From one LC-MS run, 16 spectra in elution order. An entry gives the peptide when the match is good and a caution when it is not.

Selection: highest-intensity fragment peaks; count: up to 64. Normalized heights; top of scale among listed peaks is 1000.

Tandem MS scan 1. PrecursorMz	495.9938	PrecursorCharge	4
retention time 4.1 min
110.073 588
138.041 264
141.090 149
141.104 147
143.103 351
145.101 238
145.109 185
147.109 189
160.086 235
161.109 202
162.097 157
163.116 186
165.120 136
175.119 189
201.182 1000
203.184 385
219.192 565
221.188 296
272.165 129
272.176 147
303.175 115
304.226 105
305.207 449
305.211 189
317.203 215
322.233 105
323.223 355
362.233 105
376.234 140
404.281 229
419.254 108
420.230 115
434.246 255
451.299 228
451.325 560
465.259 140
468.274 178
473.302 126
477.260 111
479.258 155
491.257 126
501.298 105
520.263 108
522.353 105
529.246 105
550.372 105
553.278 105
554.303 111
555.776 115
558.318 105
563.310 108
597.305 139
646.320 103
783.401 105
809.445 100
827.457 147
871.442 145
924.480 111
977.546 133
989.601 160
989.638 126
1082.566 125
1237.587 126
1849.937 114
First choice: (itraq8)-RGGFSN(deam)GEAGEEGRPR, weak, 40%
Explained peaks:
m/z 175.119: y1
m/z 272.176: y2
m/z 871.442: y8
m/z 529.246: y10^2
m/z 809.445: b5
m/z 924.480: b6
m/z 491.257: b7^2
m/z 555.776: b8^2
m/z 468.274: y4-NH3
m/z 597.305: y5-NH3
m/z 305.211: cleaved tag

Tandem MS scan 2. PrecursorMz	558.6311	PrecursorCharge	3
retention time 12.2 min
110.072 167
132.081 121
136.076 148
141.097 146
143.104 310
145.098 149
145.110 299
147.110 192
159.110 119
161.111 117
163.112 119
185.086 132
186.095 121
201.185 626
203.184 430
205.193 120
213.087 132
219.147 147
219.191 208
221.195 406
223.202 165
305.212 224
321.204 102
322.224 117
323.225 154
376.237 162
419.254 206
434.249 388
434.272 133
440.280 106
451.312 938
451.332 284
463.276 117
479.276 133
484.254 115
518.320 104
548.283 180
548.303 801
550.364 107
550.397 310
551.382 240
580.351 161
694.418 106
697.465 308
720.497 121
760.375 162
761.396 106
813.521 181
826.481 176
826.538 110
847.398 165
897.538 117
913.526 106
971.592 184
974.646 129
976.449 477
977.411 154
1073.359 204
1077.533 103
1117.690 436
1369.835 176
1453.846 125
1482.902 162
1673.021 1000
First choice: (itraq8)-ENPDSEFVK(itraq8) selected as M+1, very strong, 99%
Molecular formula: C60[13C]14H117N17[15N]2O24
Matched intensity: 27%
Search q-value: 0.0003
Explained peaks:
m/z 451.312: y1
m/z 550.397: y2
m/z 697.465: y3
m/z 913.526: y5
m/z 434.249: b1
m/z 548.303: b2
m/z 760.375: b4
m/z 847.398: b5
m/z 976.449: b6
m/z 305.212: cleaved tag

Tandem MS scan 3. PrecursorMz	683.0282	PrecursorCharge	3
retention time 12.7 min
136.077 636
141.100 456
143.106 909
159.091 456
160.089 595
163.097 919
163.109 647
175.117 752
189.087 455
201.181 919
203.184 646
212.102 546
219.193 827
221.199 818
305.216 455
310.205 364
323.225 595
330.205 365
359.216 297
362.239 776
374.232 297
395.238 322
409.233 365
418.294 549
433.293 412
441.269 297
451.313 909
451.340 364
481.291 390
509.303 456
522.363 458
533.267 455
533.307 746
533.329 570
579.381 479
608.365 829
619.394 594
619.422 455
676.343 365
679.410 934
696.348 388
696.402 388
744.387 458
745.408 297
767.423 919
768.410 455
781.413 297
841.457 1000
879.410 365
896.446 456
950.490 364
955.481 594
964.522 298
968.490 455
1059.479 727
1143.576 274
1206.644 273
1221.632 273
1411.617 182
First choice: (itraq8)-IDYAPGGLNPPHTHPR selected as M+1, strong, 95%
Molecular formula: C85[13C]7H140N27[15N]O25
Matched intensity: 19%
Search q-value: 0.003
Explained peaks:
m/z 175.117: y1
m/z 409.233: y3
m/z 744.387: y6
m/z 841.457: y7
m/z 955.481: y8
m/z 418.294: b1
m/z 533.329: b2
m/z 767.423: b4
m/z 136.077: immonium Y

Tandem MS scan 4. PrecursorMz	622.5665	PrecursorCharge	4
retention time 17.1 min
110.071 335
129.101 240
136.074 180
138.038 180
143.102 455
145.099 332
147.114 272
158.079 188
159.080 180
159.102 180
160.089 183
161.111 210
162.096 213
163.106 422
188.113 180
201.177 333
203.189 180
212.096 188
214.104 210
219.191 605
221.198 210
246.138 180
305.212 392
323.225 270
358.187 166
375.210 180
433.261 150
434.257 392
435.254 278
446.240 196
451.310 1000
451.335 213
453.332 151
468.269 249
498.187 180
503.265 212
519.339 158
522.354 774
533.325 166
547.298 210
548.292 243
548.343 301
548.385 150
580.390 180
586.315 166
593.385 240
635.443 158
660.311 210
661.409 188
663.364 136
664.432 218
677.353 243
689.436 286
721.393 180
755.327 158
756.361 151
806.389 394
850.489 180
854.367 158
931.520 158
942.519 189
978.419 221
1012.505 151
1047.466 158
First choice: (itraq8)-ENEEN(deam)GSASTLTVDAAAAK(itraq8), strong, 85%
Molecular formula: C89[13C]14H171N27[15N]2O41
Matched intensity: 30%
Explained peaks:
m/z 451.310: y1
m/z 522.354: y2
m/z 593.385: y3
m/z 664.432: y4
m/z 850.489: y6
m/z 434.257: b1
m/z 548.292: b2
m/z 677.353: b3
m/z 806.389: b4
m/z 978.419: b6
m/z 660.311: b3-NH3
m/z 1047.466: b7-H2O
m/z 305.212: cleaved tag

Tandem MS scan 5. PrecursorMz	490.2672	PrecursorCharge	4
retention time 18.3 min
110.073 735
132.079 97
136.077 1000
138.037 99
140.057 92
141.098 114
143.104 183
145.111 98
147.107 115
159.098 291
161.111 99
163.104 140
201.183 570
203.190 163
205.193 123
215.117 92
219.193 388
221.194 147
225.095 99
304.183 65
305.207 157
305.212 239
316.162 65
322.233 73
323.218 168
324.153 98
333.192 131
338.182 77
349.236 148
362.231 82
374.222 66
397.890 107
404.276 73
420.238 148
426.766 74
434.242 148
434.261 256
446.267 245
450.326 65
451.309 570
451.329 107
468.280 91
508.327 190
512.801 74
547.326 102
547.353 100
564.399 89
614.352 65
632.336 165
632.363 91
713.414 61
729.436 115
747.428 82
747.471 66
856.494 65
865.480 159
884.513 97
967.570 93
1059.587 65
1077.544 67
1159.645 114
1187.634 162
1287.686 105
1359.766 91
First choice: (itraq8)-DK(itraq8)DGYHWLTGR selected as M+2, very strong, 99%
Molecular formula: C74[13C]14H134N24[15N]2O24
Matched intensity: 32%
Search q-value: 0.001
Explained peaks:
m/z 333.192: y3
m/z 446.267: y4
m/z 632.363: y5
m/z 420.238: b1
m/z 426.766: b2^2
m/z 967.570: b3
m/z 512.801: b4^2
m/z 1187.634: b5
m/z 215.117: y2-NH3
m/z 316.162: y3-NH3
m/z 614.352: y5-H2O
m/z 110.073: immonium H
m/z 136.077: immonium Y
m/z 305.212: cleaved tag

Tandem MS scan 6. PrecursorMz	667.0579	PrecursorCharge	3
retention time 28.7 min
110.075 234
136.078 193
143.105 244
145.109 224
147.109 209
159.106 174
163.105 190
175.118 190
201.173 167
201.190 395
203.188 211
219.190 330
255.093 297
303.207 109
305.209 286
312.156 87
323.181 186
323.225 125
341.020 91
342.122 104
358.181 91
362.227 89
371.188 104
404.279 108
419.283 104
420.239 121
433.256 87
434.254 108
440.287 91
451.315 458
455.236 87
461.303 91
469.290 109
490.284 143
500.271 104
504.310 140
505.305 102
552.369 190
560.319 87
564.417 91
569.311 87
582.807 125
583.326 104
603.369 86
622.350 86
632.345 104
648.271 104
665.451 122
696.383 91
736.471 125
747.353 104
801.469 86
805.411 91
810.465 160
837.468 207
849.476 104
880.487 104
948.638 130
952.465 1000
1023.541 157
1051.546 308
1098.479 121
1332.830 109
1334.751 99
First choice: (itraq8)-ANLD(-h2o)HDVIVALTK(itraq8), weak, 45%; or (itraq8)-ANLDHD(-h2o)VIVALTK(itraq8), weak, 45%
The peaks do not settle the modification site.
Explained peaks (best match):
m/z 451.315: y1
m/z 552.369: y2
m/z 665.451: y3
m/z 948.638: y6
m/z 490.284: b2
m/z 603.369: b3
m/z 837.468: b5
m/z 952.465: b6
m/z 1051.546: b7
m/z 632.345: b9^2
m/z 1334.751: b10

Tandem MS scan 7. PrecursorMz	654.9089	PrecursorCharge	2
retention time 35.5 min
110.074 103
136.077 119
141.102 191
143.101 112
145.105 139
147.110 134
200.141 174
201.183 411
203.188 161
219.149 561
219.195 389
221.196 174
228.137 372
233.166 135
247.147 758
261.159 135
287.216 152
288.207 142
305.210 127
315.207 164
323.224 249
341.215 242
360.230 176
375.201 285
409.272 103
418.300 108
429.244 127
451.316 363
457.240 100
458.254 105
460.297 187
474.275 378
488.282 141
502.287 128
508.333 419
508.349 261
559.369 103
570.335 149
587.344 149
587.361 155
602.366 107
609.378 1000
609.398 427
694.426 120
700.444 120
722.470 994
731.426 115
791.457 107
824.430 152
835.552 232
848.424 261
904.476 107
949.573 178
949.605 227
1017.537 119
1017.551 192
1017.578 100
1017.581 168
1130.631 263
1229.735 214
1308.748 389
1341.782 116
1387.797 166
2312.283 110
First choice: VFLNIITGK(itraq8), very strong, 99%
Molecular formula: C55[13C]7H105N14[15N]O15
Matched intensity: 39%
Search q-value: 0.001
Explained peaks:
m/z 451.316: y1
m/z 508.333: y2
m/z 609.378: y3
m/z 722.470: y4
m/z 835.552: y5
m/z 949.605: y6
m/z 247.147: b2
m/z 360.230: b3
m/z 474.275: b4
m/z 587.361: b5
m/z 700.444: b6
m/z 409.272: y5-H2O^2
m/z 457.240: b4-NH3
m/z 570.335: b5-NH3
m/z 219.149: a2

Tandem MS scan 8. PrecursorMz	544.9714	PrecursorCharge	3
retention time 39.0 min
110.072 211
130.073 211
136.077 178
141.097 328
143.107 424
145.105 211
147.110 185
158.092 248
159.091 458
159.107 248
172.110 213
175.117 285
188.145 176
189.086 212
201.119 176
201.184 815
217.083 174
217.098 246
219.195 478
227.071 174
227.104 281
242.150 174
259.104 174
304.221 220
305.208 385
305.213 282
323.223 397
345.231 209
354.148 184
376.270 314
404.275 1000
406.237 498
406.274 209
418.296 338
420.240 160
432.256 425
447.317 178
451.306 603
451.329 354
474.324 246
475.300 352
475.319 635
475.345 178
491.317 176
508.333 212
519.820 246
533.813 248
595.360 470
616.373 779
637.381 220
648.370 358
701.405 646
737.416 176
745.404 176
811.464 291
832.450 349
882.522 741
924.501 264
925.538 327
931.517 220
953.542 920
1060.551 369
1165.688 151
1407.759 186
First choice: (itraq8)-VAPEVSEALSLGR selected as M+1, very strong, 99%
Molecular formula: C64[13C]7H122N19[15N]O23
Matched intensity: 28%
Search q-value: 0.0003
Explained peaks:
m/z 175.117: y1
m/z 345.231: y3
m/z 432.256: y4
m/z 616.373: y6
m/z 745.404: y7
m/z 832.450: y8
m/z 931.517: y9
m/z 1060.551: y10
m/z 404.275: b1
m/z 475.319: b2
m/z 701.405: b4
m/z 158.092: y1-NH3
m/z 447.317: a2
m/z 305.213: cleaved tag

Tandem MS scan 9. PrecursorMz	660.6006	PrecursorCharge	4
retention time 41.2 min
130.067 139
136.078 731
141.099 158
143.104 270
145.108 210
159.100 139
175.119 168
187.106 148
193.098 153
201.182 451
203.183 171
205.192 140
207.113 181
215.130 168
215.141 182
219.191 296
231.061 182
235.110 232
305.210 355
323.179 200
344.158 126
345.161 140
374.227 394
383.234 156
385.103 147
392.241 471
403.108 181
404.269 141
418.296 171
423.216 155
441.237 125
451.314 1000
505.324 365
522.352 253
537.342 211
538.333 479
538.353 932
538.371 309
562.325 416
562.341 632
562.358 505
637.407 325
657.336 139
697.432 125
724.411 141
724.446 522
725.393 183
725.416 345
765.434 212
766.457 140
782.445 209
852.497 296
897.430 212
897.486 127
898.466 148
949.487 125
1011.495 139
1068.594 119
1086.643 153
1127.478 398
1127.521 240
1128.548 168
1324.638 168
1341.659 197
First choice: (itraq8)-SLGYGDN(deam)DITLVSFQSVSK(itraq8), moderate, 80%; or (itraq8)-SLGYGDNDITLVSFQSVSK(itraq8) selected as M+1, very weak, 10%
The extra dalton could be deamidation or an isotope peak.
Explained peaks (best match):
m/z 451.314: y1
m/z 538.353: y2
m/z 637.407: y3
m/z 724.446: y4
m/z 852.497: y5
m/z 392.241: b1
m/z 505.324: b2
m/z 562.358: b3
m/z 725.416: b4
m/z 782.445: b5
m/z 1127.521: b8
m/z 1341.659: b10
m/z 1068.594: y7-H2O
m/z 949.487: y15-NH3^2
m/z 1324.638: b10-NH3
m/z 403.108: internal-GDN(deam)D
m/z 136.078: immonium Y
m/z 305.210: cleaved tag

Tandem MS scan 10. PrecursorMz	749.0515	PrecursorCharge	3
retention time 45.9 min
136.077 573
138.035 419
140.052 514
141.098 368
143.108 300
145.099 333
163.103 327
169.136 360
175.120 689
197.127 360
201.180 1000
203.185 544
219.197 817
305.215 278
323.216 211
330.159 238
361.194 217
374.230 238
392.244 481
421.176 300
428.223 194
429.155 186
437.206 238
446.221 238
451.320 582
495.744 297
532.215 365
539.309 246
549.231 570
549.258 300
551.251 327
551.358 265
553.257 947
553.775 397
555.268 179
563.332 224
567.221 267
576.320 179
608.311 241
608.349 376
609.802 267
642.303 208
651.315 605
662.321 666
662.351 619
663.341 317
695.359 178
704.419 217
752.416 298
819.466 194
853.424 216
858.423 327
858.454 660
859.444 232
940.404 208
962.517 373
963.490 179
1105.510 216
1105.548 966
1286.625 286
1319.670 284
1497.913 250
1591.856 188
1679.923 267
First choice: (itraq8)-SPRGFYATSDYRHLNR selected as M+1, moderate, 65%
Explained peaks:
m/z 175.120: y1
m/z 539.309: y4
m/z 858.454: y6
m/z 392.244: b1
m/z 853.424: b12^2
m/z 136.077: immonium Y
m/z 305.215: cleaved tag

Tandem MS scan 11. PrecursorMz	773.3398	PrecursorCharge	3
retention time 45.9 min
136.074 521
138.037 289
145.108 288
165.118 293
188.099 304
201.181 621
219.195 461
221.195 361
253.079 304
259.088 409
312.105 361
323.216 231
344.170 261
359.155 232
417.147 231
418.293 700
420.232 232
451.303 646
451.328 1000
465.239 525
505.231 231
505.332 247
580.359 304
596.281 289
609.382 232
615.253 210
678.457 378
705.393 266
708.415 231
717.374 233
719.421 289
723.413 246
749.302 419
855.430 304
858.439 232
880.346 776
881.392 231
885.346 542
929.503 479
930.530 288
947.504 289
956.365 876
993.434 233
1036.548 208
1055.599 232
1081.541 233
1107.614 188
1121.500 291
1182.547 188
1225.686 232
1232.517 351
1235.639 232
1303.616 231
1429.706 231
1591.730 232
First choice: (itraq8)-C(cam)MC(cam)EALQQIMEN(deam)QSDR, strong, 95%
Molecular formula: C84[13C]7H152N27[15N]O34S4
Matched intensity: 19%
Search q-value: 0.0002
Explained peaks:
m/z 505.231: y4
m/z 749.302: y6
m/z 880.346: y7
m/z 993.434: y8
m/z 1121.500: y9
m/z 465.239: b1
m/z 596.281: b2
m/z 885.346: b4
m/z 1232.517: y10-NH3

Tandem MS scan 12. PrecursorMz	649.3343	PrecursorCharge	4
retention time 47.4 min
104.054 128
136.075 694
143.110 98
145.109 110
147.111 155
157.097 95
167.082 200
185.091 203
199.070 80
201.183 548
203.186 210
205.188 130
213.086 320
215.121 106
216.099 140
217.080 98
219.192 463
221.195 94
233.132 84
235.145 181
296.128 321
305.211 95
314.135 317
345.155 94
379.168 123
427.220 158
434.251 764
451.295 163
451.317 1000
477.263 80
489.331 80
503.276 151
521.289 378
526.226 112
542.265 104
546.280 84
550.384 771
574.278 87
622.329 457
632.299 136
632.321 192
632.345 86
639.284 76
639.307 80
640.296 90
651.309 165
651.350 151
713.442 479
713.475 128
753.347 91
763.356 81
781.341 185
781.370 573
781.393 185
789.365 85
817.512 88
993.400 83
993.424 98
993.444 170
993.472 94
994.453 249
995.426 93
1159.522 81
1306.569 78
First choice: (itraq8)-ESEMPDPSELFTNVYVK(itraq8) selected as M+1, moderate, 75%; or (itraq8)-ESEMPDPSELFTN(deam)VYVK(itraq8), very weak, 10%
The extra dalton could be deamidation or an isotope peak.
Explained peaks (best match):
m/z 451.317: y1
m/z 550.384: y2
m/z 713.442: y3
m/z 434.251: b1
m/z 521.289: b2
m/z 781.370: b4
m/z 993.444: b6
m/z 1306.569: b9
m/z 503.276: b2-H2O
m/z 632.321: b3-H2O
m/z 763.356: b4-H2O
m/z 1159.522: b8-H2O
m/z 622.329: a3
m/z 157.097: internal-PS-CO
m/z 167.082: internal-PS-H2O
m/z 185.091: internal-PS
m/z 199.070: internal-SE-H2O
m/z 213.086: internal-PD
m/z 216.099: internal-TN
m/z 217.080: internal-SE
m/z 314.135: internal-PSE
m/z 104.054: immonium M
m/z 136.075: immonium Y
m/z 305.211: cleaved tag
m/z 994.453: b6+i

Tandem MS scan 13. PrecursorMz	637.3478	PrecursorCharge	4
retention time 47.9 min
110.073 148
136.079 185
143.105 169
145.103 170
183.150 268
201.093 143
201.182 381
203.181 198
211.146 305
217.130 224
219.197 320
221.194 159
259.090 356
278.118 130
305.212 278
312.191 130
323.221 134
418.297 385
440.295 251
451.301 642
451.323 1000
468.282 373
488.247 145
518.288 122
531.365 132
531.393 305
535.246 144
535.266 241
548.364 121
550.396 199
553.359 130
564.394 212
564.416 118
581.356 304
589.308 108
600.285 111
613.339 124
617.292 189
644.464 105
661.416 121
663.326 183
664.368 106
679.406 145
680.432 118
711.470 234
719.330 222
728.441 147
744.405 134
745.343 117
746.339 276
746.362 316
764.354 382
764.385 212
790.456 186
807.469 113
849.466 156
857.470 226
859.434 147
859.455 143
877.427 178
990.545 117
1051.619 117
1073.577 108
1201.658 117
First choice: (itraq8)-DDAGTIITQPLYNEFLK(itraq8), strong, 90%
Molecular formula: C102[13C]14H184N26[15N]2O35
Matched intensity: 27%
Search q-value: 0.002
Explained peaks:
m/z 451.323: y1
m/z 564.394: y2
m/z 711.470: y3
m/z 535.266: b2
m/z 663.326: b4
m/z 764.385: b5
m/z 990.545: b7
m/z 746.362: b5-H2O
m/z 859.455: b6-H2O
m/z 1073.577: b8-H2O
m/z 1201.658: b9-H2O
m/z 849.466: precursor^3
m/z 488.247: internal-PLYN
m/z 617.292: internal-PLYNE
m/z 305.212: cleaved tag

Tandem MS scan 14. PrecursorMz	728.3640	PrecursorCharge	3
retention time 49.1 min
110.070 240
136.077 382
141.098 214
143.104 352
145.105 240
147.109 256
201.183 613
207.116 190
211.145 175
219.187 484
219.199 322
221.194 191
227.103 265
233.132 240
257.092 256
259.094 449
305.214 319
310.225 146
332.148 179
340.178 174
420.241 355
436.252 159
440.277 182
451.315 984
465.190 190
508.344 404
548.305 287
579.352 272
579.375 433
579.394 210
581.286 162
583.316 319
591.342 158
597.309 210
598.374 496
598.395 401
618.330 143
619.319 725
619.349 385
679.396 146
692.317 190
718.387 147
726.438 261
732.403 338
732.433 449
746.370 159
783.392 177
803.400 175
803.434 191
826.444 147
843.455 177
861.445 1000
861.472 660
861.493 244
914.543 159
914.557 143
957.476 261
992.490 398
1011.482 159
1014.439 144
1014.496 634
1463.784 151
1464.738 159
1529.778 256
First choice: (itraq8)-DQALEMFSDNEFK(itraq8) selected as M+1, strong, 85%; or (itraq8)-DQALEMFSDN(deam)EFK(itraq8), very weak, 15%
The extra dalton could be deamidation or an isotope peak.
Molecular formula: C82[13C]14H148N22[15N]2O31S
Matched intensity: 24%
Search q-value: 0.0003
Explained peaks (best match):
m/z 451.315: y1
m/z 598.395: y2
m/z 420.241: b1
m/z 548.305: b2
m/z 619.349: b3
m/z 732.433: b4
m/z 861.472: b5
m/z 992.490: b6
m/z 843.455: b5-H2O
m/z 591.342: a3
m/z 305.214: cleaved tag

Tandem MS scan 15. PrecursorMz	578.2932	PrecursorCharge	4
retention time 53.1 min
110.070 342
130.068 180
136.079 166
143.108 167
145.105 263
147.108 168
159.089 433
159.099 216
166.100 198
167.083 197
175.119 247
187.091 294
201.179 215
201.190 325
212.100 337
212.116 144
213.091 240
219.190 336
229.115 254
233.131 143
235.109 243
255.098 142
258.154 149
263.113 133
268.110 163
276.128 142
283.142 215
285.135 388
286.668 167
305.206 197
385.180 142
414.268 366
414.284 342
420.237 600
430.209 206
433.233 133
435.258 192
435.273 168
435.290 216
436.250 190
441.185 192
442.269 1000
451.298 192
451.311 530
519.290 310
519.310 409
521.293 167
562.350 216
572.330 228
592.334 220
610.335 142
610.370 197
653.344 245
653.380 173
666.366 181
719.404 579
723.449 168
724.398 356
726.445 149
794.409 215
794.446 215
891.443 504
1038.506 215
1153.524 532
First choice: (itraq8)-HPNAFWVDFGDFHFLR selected as M+1, very strong, 99%
Molecular formula: C105[13C]7H149N28[15N]O25
Matched intensity: 34%
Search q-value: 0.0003
Explained peaks:
m/z 175.119: y1
m/z 435.273: y3
m/z 572.330: y4
m/z 286.668: y4^2
m/z 719.404: y5
m/z 891.443: y7
m/z 1038.506: y8
m/z 1153.524: y9
m/z 385.180: y9^3
m/z 442.269: b1
m/z 653.380: b3
m/z 724.398: b4
m/z 414.284: a1
m/z 430.209: internal-PNAF
m/z 110.070: immonium H
m/z 159.089: immonium W

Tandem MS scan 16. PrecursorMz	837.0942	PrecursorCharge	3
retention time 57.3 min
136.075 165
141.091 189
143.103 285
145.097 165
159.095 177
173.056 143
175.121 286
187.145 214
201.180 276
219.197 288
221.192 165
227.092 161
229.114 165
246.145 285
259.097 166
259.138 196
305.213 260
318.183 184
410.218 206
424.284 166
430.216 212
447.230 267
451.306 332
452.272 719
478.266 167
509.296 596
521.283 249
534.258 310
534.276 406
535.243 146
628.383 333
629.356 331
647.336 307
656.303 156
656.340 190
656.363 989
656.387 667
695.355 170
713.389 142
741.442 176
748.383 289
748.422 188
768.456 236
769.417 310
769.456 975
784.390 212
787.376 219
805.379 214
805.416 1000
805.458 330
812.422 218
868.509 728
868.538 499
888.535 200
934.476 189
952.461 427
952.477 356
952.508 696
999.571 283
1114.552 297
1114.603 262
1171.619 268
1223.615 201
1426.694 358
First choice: (itraq8)-FGFIVMDGN(deam)GTLFGTLSGNTR, weak, 60%; or (itraq8)-FGFIVMDGNGTLFGTLSGNTR selected as M+1, very weak, 30%
The extra dalton could be deamidation or an isotope peak.
Explained peaks (best match):
m/z 175.121: y1
m/z 447.230: y4
m/z 534.258: y5
m/z 647.336: y6
m/z 748.383: y7
m/z 805.416: y8
m/z 952.477: y9
m/z 1223.615: y12
m/z 509.296: b2
m/z 656.363: b3
m/z 769.456: b4
m/z 868.538: b5
m/z 999.571: b6
m/z 1114.603: b7
m/z 1171.619: b8
m/z 259.138: y2-NH3
m/z 934.476: y9-H2O
m/z 1426.694: b11-H2O
m/z 424.284: a1
m/z 628.383: a3
m/z 173.056: internal-DG
m/z 305.213: cleaved tag

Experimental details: Organism: Arachis hypogaea. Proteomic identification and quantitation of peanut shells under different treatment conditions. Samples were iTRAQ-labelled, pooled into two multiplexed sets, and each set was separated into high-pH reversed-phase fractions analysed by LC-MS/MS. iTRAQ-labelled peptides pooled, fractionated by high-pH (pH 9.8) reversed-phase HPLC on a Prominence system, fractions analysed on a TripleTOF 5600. Sample details: run type: fraction series; material: shell; extract: high-pH reversed-phase peptide fraction; itraq channels: mixed treatment conditions. Protease used: trypsin. Note that the instrument was TripleTOF 5600.